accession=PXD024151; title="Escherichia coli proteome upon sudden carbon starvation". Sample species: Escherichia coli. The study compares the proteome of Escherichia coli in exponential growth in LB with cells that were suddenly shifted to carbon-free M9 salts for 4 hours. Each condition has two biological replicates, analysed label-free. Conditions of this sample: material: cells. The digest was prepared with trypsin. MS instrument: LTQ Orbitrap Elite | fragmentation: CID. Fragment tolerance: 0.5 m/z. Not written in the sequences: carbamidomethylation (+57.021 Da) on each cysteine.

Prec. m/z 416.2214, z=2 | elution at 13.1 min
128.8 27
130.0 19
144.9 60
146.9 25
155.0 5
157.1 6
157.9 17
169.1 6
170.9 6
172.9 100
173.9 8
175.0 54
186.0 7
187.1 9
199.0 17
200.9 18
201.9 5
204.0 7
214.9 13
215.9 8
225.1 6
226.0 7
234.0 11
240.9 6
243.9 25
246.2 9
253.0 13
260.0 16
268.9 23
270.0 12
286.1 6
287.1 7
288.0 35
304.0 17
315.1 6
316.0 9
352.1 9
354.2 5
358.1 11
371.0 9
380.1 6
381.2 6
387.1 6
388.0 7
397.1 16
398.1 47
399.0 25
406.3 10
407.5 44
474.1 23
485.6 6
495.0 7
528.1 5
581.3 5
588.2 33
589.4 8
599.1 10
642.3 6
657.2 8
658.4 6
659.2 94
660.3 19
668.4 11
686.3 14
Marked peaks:
m/z 144.9: a2
m/z 155.0: b2-H2O
m/z 172.9: b2
m/z 175.0: y1
m/z 226.0: b3-H2O
m/z 243.9: b3
m/z 287.1: y2-NH3
m/z 304.0: y2
m/z 358.1: b4
m/z 397.1: b5-H2O
m/z 398.1: b5-NH3
m/z 407.5: parent-H2O 2+
m/z 474.1: y4
m/z 528.1: b6
m/z 588.2: y5
m/z 589.4: y5 iso1
m/z 657.2: b7
m/z 659.2: y6
m/z 660.3: y6 iso1
Shortlist: {"TAANGIER": "99%"}
Formula: C33H58N12O13
Calculated monoisotopic mass: 830.4246 Da
Precursor error: +4.3 ppm
Backbone bonds with an ion: 5 of 7
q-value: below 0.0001
Protein match: L-2-hydroxyglutarate dehydrogenase (lhgD, P37339)
Location: 109-116
Stretches of unproven order: T1-A2, G5-I6